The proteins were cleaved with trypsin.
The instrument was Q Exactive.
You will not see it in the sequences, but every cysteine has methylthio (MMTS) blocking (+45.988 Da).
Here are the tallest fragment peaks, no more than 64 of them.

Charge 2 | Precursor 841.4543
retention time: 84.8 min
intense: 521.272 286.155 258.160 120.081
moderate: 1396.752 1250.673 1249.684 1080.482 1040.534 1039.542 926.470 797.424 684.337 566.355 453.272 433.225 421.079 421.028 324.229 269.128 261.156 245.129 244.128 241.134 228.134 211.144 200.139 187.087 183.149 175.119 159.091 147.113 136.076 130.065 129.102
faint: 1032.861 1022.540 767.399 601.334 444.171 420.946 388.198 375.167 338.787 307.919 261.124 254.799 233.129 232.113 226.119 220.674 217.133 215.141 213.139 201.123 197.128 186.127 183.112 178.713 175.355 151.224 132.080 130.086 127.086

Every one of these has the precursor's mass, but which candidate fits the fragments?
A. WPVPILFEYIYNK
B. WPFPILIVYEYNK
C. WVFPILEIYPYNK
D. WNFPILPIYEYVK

C, peptide WVFPILEIYPYNK.

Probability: 0.99
Fragment assignments: 147.113: y1 +K, 261.156: y2 +N, 521.272: y4 +PY, 684.337: y5 +Y, 797.424: y6 +I, 926.470: y7 +E, 1039.542: y8 +L, 1249.684: y10 +PI, 1396.752: y11 +F, 286.155: b2 +WV, 433.225: b3 +F, 129.102: y1-H2O, 130.086: y1-NH3, 244.128: y2-NH3, 258.160: a2, 183.149: PI-CO internal, 211.144: PI internal, 217.133: FP-CO internal, 233.129: YP-CO internal, 245.129: FP internal, 261.124: YP internal, 324.229: PIL internal, 375.167: PYN internal, 453.272: PILE internal, 566.355: PILEI internal, 120.081: immonium F, 136.076: immonium Y, 159.091: immonium W